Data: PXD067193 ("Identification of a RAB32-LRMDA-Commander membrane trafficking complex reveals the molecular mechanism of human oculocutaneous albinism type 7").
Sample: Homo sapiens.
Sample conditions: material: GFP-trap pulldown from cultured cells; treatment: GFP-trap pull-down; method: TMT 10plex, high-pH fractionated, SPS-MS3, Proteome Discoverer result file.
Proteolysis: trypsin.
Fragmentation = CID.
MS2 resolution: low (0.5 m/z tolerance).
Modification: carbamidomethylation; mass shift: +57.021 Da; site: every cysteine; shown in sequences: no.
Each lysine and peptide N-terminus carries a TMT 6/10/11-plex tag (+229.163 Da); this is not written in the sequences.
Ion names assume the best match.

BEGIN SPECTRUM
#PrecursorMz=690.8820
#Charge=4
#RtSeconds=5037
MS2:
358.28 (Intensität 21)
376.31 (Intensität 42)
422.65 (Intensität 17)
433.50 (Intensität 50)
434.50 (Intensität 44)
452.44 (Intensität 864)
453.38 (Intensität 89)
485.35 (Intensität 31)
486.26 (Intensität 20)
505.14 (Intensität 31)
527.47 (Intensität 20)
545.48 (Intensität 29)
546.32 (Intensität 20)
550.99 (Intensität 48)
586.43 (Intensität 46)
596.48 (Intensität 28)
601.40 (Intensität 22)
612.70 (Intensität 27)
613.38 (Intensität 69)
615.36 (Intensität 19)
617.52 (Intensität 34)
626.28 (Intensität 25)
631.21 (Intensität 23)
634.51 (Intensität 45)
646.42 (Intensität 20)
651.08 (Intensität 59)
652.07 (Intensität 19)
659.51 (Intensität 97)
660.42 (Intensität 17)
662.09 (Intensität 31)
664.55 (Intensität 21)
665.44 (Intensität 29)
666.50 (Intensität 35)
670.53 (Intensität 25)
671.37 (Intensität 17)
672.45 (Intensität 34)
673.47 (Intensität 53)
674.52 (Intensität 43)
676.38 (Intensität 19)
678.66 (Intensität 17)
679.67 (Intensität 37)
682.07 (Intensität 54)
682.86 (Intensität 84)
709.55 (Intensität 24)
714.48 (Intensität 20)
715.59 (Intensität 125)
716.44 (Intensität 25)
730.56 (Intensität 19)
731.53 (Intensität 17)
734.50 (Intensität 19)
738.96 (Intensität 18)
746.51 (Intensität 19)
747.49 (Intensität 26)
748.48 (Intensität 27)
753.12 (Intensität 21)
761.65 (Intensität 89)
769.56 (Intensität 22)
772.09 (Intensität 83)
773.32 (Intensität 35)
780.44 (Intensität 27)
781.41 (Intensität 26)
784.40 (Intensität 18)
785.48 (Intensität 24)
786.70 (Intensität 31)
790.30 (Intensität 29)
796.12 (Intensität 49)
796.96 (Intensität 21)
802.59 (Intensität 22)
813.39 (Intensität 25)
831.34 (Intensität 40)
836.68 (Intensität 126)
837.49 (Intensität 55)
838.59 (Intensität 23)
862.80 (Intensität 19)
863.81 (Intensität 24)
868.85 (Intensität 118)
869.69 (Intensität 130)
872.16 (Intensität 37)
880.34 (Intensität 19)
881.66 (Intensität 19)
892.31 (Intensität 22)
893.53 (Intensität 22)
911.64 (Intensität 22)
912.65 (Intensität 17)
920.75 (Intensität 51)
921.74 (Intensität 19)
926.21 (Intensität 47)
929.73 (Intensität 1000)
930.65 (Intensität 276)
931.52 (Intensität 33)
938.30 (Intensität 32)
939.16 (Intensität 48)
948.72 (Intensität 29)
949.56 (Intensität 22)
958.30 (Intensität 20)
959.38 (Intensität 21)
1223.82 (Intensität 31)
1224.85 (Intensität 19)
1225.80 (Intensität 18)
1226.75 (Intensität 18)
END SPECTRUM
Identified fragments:
376.31	y1 +K
452.44	y5^2
682.86	y15^3
772.09	b9^2
836.68	b10^2 +E
929.73	b12^2 +AD
715.59	b8^2 or b2
Interpretation: QKQQEAEELEADIREEK
Confidence: 0.99
Chemical formula: C109[13C]12H201N28[15N]3O41
Error: +2.9 ppm
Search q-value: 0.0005
From protein: Tripartite motif-containing protein 5 (TRIM5, Q9C035)
Residues: 151-167
Order not shown by the fragments: Q1-K2, Q3-L9, A11-D12, I13-E16